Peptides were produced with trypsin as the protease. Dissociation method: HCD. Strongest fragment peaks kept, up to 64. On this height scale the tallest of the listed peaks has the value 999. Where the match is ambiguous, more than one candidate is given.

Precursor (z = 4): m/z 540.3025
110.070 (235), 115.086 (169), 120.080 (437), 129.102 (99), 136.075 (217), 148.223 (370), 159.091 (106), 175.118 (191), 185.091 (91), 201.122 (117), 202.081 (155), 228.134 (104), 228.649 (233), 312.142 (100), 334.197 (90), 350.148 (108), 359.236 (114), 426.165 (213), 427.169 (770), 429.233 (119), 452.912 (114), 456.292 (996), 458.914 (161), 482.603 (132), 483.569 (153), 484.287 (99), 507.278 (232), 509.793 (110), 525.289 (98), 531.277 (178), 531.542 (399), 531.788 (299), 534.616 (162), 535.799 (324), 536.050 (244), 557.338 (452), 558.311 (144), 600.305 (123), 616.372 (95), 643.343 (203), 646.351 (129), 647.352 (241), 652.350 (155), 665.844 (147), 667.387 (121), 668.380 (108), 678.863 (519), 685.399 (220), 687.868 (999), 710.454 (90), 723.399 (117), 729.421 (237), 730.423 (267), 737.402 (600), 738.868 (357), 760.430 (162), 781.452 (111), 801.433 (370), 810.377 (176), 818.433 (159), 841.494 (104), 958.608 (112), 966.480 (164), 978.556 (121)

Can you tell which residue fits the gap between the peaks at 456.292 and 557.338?
A residue mass of 101.048, that of threonine (T), matches the observed gap of 101.046.

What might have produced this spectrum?
  RLVDLLMHHSTAVQTPALR, almost certain, 99%

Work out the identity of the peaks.
y1 at 175.12, y3 at 359.24, y4 at 456.29, y4++ at 228.65, y5 at 557.34, y6 at 685.40, b4 at 484.29, b6 at 710.45, b7 at 841.49, b8 at 978.56, b9++ at 558.31, b11++ at 652.35, b12++ at 687.87, b12+++ at 458.91, b13++ at 737.40, b14++ at 801.43, b14+++ at 534.62, y6-H2O at 667.39, y6-H2O++ at 334.20, b11-H2O++ at 643.34, b12-H2O++ at 678.86, p-H2O++++ at 535.80, p-NH3++++ at 536.05, VQ internal at 228.13, imm H at 110.07